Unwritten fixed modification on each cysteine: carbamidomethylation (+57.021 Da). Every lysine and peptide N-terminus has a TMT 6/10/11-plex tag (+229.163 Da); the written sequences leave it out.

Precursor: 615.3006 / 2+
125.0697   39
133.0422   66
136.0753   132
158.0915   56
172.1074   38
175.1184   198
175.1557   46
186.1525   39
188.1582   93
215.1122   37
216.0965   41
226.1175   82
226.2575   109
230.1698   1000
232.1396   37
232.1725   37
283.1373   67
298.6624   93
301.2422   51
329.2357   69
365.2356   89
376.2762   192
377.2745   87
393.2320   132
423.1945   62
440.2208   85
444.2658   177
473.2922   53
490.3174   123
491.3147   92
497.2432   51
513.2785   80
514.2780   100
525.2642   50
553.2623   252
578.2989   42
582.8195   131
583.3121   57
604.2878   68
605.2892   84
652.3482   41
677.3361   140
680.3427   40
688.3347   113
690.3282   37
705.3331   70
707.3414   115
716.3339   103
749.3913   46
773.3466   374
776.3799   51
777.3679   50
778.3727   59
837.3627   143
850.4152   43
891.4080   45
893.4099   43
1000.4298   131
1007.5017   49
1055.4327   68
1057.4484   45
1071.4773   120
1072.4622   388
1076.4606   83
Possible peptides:
* YCYGPQGR (99%)
Molecular formula: C51[13C]4H81N14[15N]O15S
Backbone bonds with an ion: 5 of 7
Protein: Peptidyl-prolyl cis-trans isomerase FKBP8 (FKBP8, Q14318)
Residues: 177-184
Order not shown by the fragments: Y3-G4, P5-Q6
Peak annotations:
125.0697   39 none
133.0422   66 immonium C(cam)
136.0753   132 immonium Y
158.0915   56 y1-NH3
172.1074   38 none
175.1184   198 y1
175.1557   46 none
186.1525   39 none
188.1582   93 none
215.1122   37 y2-NH3
216.0965   41 none
226.1175   82 none
226.2575   109 none
230.1698   1000 cleaved tag
232.1396   37 y2
232.1725   37 none
283.1373   67 int GPQ
298.6624   93 none
301.2422   51 none
329.2357   69 none
365.2356   89 a1
376.2762   192 none
377.2745   87 none
393.2320   132 b1
423.1945   62 none
440.2208   85 y4-NH3
444.2658   177 none
473.2922   53 none
490.3174   123 none
491.3147   92 none
497.2432   51 y5-NH3
513.2785   80 none
514.2780   100 none
525.2642   50 a2
553.2623   252 b2
578.2989   42 none
582.8195   131 none
583.3121   57 none
604.2878   68 none
605.2892   84 none
652.3482   41 none
677.3361   140 y6
680.3427   40 none
688.3347   113 a3
690.3282   37 none
705.3331   70 none
707.3414   115 none
716.3339   103 none
749.3913   46 none
773.3466   374 b4
776.3799   51 none
777.3679   50 none
778.3727   59 none
837.3627   143 y7
850.4152   43 none
891.4080   45 none
893.4099   43 none
1000.4298   131 none
1007.5017   49 none
1055.4327   68 none
1057.4484   45 none
1071.4773   120 none
1072.4622   388 none
1076.4606   83 none

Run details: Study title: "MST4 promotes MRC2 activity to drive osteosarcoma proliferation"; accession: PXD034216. The sample originates from Homo sapiens. Sample details: strain: SaOS-2; material: osteosarcoma cells; tmt mix: MST4 overexpression and empty vector control, three replicates each. The sample was digested using trypsin. Acquisition details: instrument Orbitrap Fusion, fragmentation HCD.